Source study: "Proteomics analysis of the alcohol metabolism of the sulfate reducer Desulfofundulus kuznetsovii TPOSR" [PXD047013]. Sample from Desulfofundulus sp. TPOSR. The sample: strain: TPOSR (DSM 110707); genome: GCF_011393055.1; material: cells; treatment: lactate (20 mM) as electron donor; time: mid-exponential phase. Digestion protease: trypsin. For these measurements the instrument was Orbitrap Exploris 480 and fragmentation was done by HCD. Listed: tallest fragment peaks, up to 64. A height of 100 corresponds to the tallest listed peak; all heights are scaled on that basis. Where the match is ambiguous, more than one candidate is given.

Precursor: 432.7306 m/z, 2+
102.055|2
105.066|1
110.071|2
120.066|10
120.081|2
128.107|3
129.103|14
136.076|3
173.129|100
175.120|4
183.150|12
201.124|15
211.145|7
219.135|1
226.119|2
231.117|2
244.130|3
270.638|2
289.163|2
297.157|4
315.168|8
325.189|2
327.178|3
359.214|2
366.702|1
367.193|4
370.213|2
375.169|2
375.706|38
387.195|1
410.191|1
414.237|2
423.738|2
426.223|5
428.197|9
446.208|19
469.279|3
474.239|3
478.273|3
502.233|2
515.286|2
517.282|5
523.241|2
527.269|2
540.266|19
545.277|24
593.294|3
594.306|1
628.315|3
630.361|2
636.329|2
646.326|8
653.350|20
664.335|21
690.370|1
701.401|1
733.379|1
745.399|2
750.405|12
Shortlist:
1. SIADKMVT (98%)
Modifications: none | Monoisotopic mass: 863.4423 Da | Error: +5.1 ppm | Intensity explained: 48% | Bonds covered: 6 of 7 | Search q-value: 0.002 | Observed mass: 863.447 Da | Order not fixed by the main ion series: S1-I2
Peak assignments: {"173.13": "a2", "664.34": "y6", "446.21": "int. ADKM", "201.12": "b2", "120.07": "y1", "315.17": "int. ADK", "646.33": "b6", "297.16": "y5(2+)", "593.29": "y5", "478.27": "y4", "628.32": "b6-H2O", "474.24": "int. DKMV", "359.21": "int. KMV", "102.06": "y1-H2O", "375.17": "int. DKM", "745.40": "b7", "515.29": "b5", "219.14": "y2"}